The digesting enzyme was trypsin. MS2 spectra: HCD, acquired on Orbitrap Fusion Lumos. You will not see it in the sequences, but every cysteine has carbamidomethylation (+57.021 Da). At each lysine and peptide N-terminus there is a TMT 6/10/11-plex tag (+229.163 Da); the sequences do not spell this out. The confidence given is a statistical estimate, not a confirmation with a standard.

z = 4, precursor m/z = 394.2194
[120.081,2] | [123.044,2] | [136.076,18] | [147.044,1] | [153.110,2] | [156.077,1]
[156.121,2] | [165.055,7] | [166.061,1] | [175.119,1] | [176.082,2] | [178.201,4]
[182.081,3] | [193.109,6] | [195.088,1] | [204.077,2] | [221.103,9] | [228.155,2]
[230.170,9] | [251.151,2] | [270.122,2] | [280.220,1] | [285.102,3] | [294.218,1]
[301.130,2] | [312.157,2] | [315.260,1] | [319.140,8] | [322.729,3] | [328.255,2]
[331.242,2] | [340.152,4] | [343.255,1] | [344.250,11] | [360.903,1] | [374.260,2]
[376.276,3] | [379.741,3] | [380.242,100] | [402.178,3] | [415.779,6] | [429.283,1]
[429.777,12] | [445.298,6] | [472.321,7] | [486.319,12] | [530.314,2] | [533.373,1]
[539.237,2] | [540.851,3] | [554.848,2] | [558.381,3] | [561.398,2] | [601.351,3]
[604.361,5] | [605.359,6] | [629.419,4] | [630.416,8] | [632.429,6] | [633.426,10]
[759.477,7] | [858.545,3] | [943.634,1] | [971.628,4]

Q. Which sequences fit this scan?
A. KGDVLHM[Oxidation]HY
Chance of being right: 99%
Runners-up: none close

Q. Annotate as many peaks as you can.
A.
- immonium Y, 136.076
- y_1, 182.081
- intact tag, 230.170
- int. LH, 251.151
- int. HM[Oxidation], 285.102
- b_1^2, 294.218
- y_2-H2O, 301.130
- y_2, 319.140
- b_2^2, 322.729
- b_3^2, 380.242
- y_3-CH4SO, 402.178
- b_4^2, 429.777
- b_5^2, 486.319
- y_4-CH4SO, 539.237
- b_6^2, 554.848
- b_3, 759.477
- b_4, 858.545
- a_5, 943.634
- b_5, 971.628